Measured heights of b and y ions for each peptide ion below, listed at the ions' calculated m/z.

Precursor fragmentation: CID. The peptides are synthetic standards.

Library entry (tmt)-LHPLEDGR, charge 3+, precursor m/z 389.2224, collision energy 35
> [175.119,5.00] <y1>
> [232.140,32.01] <y2>
> [240.660,6.00] <b2^2>
> [289.187,5.00] <b3^2>
> [343.254,100.00] <b1>
> [345.729,8.00] <b4^2>
> [347.167,5.00] <y3>
> [410.250,4.00] <b5^2>
> [467.763,31.01] <b6^2>
> [476.210,34.01] <y4>
> [480.313,75.98] <b2>
> [496.274,1.00] <b7^2>
> [589.294,11.00] <y5>
> [686.347,5.00] <y6>

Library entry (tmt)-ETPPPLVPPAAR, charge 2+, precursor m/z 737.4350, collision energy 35
> [359.213,32.01] <b1>
> [410.756,1.00] <y8^2>
> [414.246,2.00] <y4>
> [459.282,10.00] <y9^2>
> [460.260,47.00] <b2>
> [507.808,6.00] <y10^2>
> [511.299,38.99] <y5>
> [557.313,2.00] <b3>
> [610.367,4.00] <y6>
> [820.504,10.00] <y8>
> [864.503,10.00] <b6>
> [917.557,20.00] <y9>
> [963.571,34.01] <b7>
> [1014.609,100.00] <y10>
> [1115.657,23.00] <y11>
> [1299.751,2.00] <b11>

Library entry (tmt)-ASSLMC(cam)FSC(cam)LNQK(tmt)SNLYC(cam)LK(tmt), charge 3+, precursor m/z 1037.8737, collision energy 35
> [301.207,7.00] <b1>
> [376.276,39.99] <y1>
> [388.239,13.00] <b2>
> [463.273,1.00] <y5^2>
> [475.271,28.00] <b3>
> [489.360,20.00] <y2>
> [563.810,1.00] <y7^2>
> [588.355,41.99] <b4>
> [649.390,52.98] <y3>
> [719.396,41.99] <b5>
> [742.439,27.00] <y8^2>
> [806.468,29.00] <y9^2>
> [812.454,71.00] <y4>
> [863.490,50.98] <y10^2>
> [879.427,38.99] <b6>
> [920.032,30.00] <y11^2>
> [925.538,32.01] <y5>
> [993.504,99.02] <b13^2>
> [1000.047,32.01] <y12^2>
> [1026.495,31.01] <b7>
> [1039.581,4.00] <y6>
> [1043.563,13.00] <y13^2>
> [1094.042,100.00] <b15^2>
> [1113.527,25.00] <b8>
> [1117.097,40.99] <y14^2>
> [1126.613,79.00] <y7>
> [1150.584,66.99] <b16^2>
> [1197.113,79.00] <y15^2>
> [1232.115,68.02] <b17^2>
> [1262.633,79.98] <y16^2>
> [1273.558,17.00] <b9>
> [1312.131,52.00] <b18^2>
> [1319.175,37.01] <y17^2>
> [1362.691,49.00] <y18^2>
> [1368.673,52.98] <b19^2>
> [1386.642,21.00] <b10>
> [1406.207,50.98] <y19^2>
> [1483.871,23.00] <y8>
> [1500.685,21.00] <b11>
> [1611.929,9.00] <y9>
> [1628.743,15.00] <b12>
> [1725.972,13.00] <y10>
> [1839.056,2.00] <y11>
> [1986.001,2.00] <b13>
> [1999.087,2.00] <y12>

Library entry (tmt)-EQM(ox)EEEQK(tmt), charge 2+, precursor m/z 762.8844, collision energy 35
> [376.276,50.00] <y1>
> [487.271,50.00] <b2>
> [504.334,100.00] <y2>
> [633.377,50.00] <y3>

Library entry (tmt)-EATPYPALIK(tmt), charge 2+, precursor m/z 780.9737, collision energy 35
> [359.213,27.00] <b1>
> [376.276,29.00] <y1>
> [385.771,2.00] <y5^2>
> [430.250,35.01] <b2>
> [489.360,16.00] <y2>
> [531.298,62.99] <b3>
> [566.352,1.00] <y8^2>
> [602.444,11.00] <y3>
> [628.350,1.00] <b4>
> [673.481,4.00] <y4>
> [770.534,37.01] <y5>
> [791.414,17.00] <b5>
> [933.597,6.00] <y6>
> [959.504,10.00] <b7>
> [1030.650,100.00] <y7>
> [1072.588,18.01] <b8>
> [1131.698,15.00] <y8>
> [1185.672,18.01] <b9>
> [1202.735,14.00] <y9>

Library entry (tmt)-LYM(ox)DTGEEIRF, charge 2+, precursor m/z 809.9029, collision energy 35
> [322.187,1.00] <y2>
> [343.254,11.00] <b1>
> [435.271,42.99] <y3>
> [506.318,8.00] <b2>
> [564.314,14.00] <y4>
> [653.353,4.00] <b3>
> [727.363,21.00] <b10^2>
> [750.378,5.00] <y6>
> [768.380,64.01] <b4>
> [851.426,100.00] <y7>
> [869.428,3.00] <b5>
> [926.449,3.00] <b6>
> [966.453,5.00] <y8>
> [1055.492,12.00] <b7>
> [1113.488,4.00] <y9>
> [1184.534,34.01] <b8>
> [1276.551,10.00] <y10>
> [1297.618,4.00] <b9>

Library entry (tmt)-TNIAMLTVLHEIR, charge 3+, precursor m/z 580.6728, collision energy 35
> [175.119,4.30] <y1>
> [277.656,17.20] <y4^2>
> [288.203,40.87] <y2>
> [334.198,15.05] <y5^2>
> [383.732,8.60] <y6^2>
> [417.246,24.73] <y3>
> [434.256,15.05] <y7^2>
> [445.261,8.60] <b2>
> [490.798,19.36] <y8^2>
> [554.305,100.00] <y4>
> [556.318,13.98] <y9^2>
> [558.345,25.81] <b3>
> [591.837,1.07] <y10^2>
> [629.382,65.58] <b4>
> [648.379,3.23] <y11^2>
> [662.386,15.05] <b10^2>
> [667.389,89.26] <y5>
> [726.908,60.21] <b11^2>
> [760.422,73.10] <b5>
> [766.457,38.72] <y6>
> [783.450,24.73] <b12^2>
> [867.505,48.39] <y7>
> [873.507,17.20] <b6>
> [974.554,10.75] <b7>
> [980.589,11.83] <y8>
> [1073.623,5.38] <b8>
> [1111.629,5.38] <y9>
> [1186.707,6.45] <b9>

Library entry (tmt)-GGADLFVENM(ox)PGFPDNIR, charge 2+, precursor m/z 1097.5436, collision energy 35
> [344.213,3.00] <b2>
> [402.246,29.00] <y3>
> [415.250,6.00] <b3>
> [517.273,1.00] <y4>
> [530.277,100.00] <b4>
> [531.755,15.00] <y9^2>
> [614.326,35.01] <y5>
> [643.361,23.00] <b5>
> [761.394,7.00] <y6>
> [790.430,38.99] <b6>
> [818.416,5.00] <y7>
> [889.498,36.01] <b7>
> [890.422,12.00] <y15^2>
> [915.468,68.02] <y8>
> [1018.541,41.99] <b8>
> [1062.504,6.00] <y9>
> [1132.584,32.01] <b9>
> [1176.547,18.01] <y10>
> [1279.619,26.00] <b10>
> [1305.589,16.00] <y11>
> [1404.658,11.00] <y12>
> [1433.693,3.00] <b12>
> [1551.726,8.00] <y13>
> [1580.762,18.99] <b13>
> [1664.810,29.00] <y14>
> [1779.837,2.00] <y15>
> [1792.841,12.00] <b15>
> [1906.884,1.00] <b16>
> [1907.896,2.00] <y17>

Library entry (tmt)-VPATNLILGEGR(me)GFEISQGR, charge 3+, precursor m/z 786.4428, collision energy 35
> [329.239,9.00] <b1>
> [447.231,1.00] <y4>
> [497.328,1.00] <b3>
> [560.315,10.00] <y5>
> [710.371,1.00] <y13^2>
> [712.419,5.00] <b5>
> [732.940,2.00] <b12^2>
> [761.451,2.00] <b13^2>
> [766.913,2.00] <y14^2>
> [825.503,4.00] <b6>
> [834.985,1.00] <b14^2>
> [836.426,1.00] <y7>
> [880.476,2.00] <y16^2>
> [893.448,7.00] <y8>
> [899.507,9.00] <b15^2>
> [931.000,1.00] <y17^2>
> [938.587,3.00] <b7>
> [956.049,3.00] <b16^2>
> [966.518,2.00] <y18^2>
> [999.565,2.00] <b17^2>
> [1015.045,100.00] <y19^2>
> [1051.671,2.00] <b8>
> [1063.564,2.00] <y9>
> [1092.105,2.00] <b19^2>
> [1237.735,2.00] <b10>

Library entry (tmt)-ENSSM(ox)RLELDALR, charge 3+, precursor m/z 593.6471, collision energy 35
> [359.240,75.00] <y3>
> [587.351,37.50] <y5>
> [710.864,100.00] <y12^2>
> [746.369,25.00] <b11^2>
> [802.911,37.50] <b12^2>